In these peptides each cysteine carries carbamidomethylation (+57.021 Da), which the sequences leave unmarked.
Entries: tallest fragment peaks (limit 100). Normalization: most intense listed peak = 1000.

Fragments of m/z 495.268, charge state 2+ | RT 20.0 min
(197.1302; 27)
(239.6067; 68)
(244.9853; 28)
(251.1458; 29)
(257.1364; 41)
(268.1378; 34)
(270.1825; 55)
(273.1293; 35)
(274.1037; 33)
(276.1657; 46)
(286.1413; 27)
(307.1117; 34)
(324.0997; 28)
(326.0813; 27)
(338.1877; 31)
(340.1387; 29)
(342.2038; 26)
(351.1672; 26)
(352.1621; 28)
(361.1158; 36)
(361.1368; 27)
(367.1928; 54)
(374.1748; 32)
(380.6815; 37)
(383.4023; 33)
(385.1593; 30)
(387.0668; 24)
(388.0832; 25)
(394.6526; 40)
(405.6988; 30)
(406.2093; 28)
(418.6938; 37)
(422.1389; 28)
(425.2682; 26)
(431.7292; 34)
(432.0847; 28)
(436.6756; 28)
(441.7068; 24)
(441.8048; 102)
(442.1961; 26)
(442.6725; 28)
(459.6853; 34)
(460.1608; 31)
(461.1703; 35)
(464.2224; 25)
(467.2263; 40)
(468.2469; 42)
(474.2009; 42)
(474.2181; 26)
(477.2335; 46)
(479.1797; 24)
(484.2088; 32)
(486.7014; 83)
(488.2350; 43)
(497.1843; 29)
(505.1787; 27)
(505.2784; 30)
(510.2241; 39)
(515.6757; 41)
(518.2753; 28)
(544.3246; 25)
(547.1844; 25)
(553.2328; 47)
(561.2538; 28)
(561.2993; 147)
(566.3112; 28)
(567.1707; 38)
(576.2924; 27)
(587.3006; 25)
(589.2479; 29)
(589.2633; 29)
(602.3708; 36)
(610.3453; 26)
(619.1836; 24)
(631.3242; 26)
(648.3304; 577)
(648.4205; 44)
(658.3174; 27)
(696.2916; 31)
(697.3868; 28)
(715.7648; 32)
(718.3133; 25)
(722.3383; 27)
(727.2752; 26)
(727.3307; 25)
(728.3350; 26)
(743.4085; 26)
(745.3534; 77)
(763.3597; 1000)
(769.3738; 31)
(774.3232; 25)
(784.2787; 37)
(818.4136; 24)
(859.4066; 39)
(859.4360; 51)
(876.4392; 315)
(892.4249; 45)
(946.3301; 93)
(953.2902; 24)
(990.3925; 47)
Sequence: IIDSGEVTR, possible, 50%; or LIDSGEVTR, possible, 50%
Peak assignments, taking the likeliest candidate: y7+ at 763.3597 | y6+ at 648.3304 | y8+ at 876.4392 | y5+ at 561.2993 | y7-H2O+ at 745.3534 | y2+ at 276.1657 | b5-H2O+ at 468.2469 | y8-NH3+ at 859.4066 | internal-SGE at 274.1037 | internal-GEV at 286.1413 | b3+ at 342.2038

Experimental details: The sample was taken from Caulobacter vibrioides NA1000. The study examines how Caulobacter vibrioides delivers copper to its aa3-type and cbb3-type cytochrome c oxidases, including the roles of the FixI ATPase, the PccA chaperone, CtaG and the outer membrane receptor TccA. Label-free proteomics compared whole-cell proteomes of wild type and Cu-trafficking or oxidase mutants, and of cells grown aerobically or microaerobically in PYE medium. The sample: strain: NA1000; material: whole cells. Proteolytic enzyme: trypsin. Spectrometer: timsTOF Pro.